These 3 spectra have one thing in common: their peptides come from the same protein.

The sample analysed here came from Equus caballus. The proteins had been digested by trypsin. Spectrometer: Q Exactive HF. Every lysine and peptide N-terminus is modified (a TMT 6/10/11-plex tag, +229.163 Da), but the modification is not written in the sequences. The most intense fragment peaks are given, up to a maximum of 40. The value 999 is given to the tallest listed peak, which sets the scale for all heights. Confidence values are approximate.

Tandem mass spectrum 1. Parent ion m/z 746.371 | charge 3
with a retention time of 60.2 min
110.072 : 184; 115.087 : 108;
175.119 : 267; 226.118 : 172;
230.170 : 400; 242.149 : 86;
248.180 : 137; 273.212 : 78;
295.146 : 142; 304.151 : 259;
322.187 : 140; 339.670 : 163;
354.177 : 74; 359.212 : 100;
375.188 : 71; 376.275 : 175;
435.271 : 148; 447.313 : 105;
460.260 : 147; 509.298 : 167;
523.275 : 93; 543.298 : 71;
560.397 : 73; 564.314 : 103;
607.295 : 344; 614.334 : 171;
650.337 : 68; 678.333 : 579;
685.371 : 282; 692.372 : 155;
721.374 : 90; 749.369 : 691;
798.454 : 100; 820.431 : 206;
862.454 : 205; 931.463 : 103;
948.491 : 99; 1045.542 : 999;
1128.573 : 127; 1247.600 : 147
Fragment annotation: [(175.119, "y1"), (226.118, "int PQ"), (230.170, "tag ion"), (242.149, "int LQ"), (322.187, "y2"), (354.177, "int PQQ"), (359.212, "b1"), (435.271, "y3"), (460.260, "b2"), (523.275, "y8(2+)"), (543.298, "b3-64"), (564.314, "y4"), (607.295, "b3"), (614.334, "b4-64"), (650.337, "a4"), (678.333, "b4"), (685.371, "b5-64"), (692.372, "y5"), (721.374, "a5"), (749.369, "b5"), (798.454, "b6-64"), (820.431, "y6"), (862.454, "b6"), (931.463, "y7-17"), (948.491, "y7"), (1045.542, "y8"), (1128.573, "b9-64"), (1247.600, "y10")]
Possible sequences:
* ETM(+15.99)AALQSDPQQQELFR: 0.99

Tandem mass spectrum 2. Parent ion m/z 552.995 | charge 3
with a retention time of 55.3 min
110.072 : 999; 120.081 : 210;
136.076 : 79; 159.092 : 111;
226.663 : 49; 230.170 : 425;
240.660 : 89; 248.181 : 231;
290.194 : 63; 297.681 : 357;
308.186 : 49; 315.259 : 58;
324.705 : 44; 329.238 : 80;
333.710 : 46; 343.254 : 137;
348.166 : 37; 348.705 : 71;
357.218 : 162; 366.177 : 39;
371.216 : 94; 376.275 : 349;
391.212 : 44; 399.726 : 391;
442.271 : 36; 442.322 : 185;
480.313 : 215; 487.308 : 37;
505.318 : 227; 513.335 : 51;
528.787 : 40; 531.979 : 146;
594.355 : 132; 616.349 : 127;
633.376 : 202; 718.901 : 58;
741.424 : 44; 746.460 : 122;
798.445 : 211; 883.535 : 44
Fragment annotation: [(110.072, "immonium H"), (120.081, "immonium F"), (230.170, "tag ion"), (240.660, "b2(2+)"), (297.681, "b3(2+)"), (308.186, "y3-18(2+)"), (315.259, "a1"), (343.254, "b1"), (371.216, "b4(2+)"), (376.275, "y1"), (391.212, "b5-17(2+)"), (399.726, "b5(2+)"), (480.313, "b2"), (487.308, "y2-18"), (505.318, "y2"), (594.355, "b3"), (616.349, "y3-17"), (633.376, "y3"), (741.424, "b4"), (746.460, "y4"), (798.445, "b5")]
Possible sequences:
* IHNFGIIQEK: 0.99

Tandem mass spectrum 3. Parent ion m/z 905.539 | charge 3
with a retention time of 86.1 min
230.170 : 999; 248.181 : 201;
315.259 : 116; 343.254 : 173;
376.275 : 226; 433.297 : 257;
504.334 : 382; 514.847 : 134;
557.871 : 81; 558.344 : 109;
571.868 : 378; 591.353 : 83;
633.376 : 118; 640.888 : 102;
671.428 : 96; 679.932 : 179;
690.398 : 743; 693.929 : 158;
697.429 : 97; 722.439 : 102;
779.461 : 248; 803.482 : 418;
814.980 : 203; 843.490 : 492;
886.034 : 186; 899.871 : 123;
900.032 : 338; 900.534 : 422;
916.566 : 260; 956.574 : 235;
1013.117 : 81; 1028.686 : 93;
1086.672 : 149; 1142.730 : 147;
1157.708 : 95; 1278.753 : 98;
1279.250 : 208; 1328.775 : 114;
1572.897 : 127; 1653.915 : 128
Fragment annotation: [(230.170, "tag ion"), (315.259, "a1"), (343.254, "b1"), (376.275, "y1"), (433.297, "y2"), (504.334, "y3"), (514.847, "b6(2+)"), (558.344, "b4"), (571.868, "b7(2+)"), (633.376, "y4"), (671.428, "b5"), (690.398, "y5"), (693.929, "b9(2+)"), (722.439, "b10(2+)"), (779.461, "b11(2+)"), (803.482, "y6"), (814.980, "b12(2+)"), (843.490, "b13(2+)"), (899.871, "parent-17(3+)"), (900.032, "b14(2+)"), (900.534, "b14(2+) 13C"), (916.566, "y7"), (956.574, "b15(2+)"), (1013.117, "b16(2+)"), (1028.686, "b6"), (1086.672, "y9"), (1142.730, "b7"), (1157.708, "y10"), (1328.775, "y12"), (1572.897, "y14")]
Possible sequences:
* LGSALKNPFGNAGLLLGEAGK: 0.99

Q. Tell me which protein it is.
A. Very long-chain specific acyl-CoA dehydrogenase, mitochondrial (ACADVL, A0A3Q2H2J1).

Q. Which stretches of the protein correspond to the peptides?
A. IHNFGIIQEK (461-470), LGSALKNPFGNAGLLLGEAGK (575-595), ETMAALQSDPQQQELFR (704-720).

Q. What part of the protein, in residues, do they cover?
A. 48 of the 743 residues, or 6%.